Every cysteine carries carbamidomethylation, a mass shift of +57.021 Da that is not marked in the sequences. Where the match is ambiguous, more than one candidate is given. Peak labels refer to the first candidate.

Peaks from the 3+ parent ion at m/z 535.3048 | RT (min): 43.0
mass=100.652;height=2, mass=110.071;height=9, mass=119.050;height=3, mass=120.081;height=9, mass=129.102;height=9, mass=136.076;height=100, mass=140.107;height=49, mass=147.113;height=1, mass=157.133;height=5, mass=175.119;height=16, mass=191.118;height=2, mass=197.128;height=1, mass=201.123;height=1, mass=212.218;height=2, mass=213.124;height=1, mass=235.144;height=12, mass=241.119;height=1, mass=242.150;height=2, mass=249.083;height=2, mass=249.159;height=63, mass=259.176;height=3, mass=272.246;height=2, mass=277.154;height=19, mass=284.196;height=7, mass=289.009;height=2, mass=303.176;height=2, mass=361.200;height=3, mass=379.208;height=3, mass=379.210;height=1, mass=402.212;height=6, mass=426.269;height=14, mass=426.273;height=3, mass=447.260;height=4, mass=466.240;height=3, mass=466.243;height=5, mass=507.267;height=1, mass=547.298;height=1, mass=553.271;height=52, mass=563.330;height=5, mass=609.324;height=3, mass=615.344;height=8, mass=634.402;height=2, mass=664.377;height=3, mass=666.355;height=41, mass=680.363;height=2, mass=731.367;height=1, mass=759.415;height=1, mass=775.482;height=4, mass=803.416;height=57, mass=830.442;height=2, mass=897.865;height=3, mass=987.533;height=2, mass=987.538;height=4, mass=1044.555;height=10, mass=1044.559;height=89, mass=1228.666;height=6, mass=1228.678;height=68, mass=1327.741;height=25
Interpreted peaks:
ion	m/z
y1	175.119
y2	303.176
y3	466.240
y4	553.271
y5	666.355
y6	803.416
y6²⁺	402.212
y7	987.538
y8	1044.559
y9	1228.678
y10	1327.741
y10²⁺	664.377
b2	277.154
a2	249.159
int(LS)	201.123
int(K(+56.03)G)	242.150
int(VK(+56.03))	284.196
int(GK(+56.03)H)	379.208
int(K(+56.03)GK(+56.03))	426.269
int(YVK(+56.03))	447.260
int(K(+56.03)GK(+56.03)H)	563.330
imm(H)	110.071
imm(Y)	136.076
First choice: LYVK(+56.03)GK(+56.03)HLSYQR - probable, 90%
Chemical formula: C75H118N20O19; Monoisotopic mass: 1602.8882 Da; Intensity explained: 78%; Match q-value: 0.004; Stretches of unproven order: L1-Y2

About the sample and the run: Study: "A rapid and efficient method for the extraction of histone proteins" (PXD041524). The origin of the sample is Saccharomyces cerevisiae. Enzyme: trypsin. Measurements were performed with Q Exactive HF as the instrument.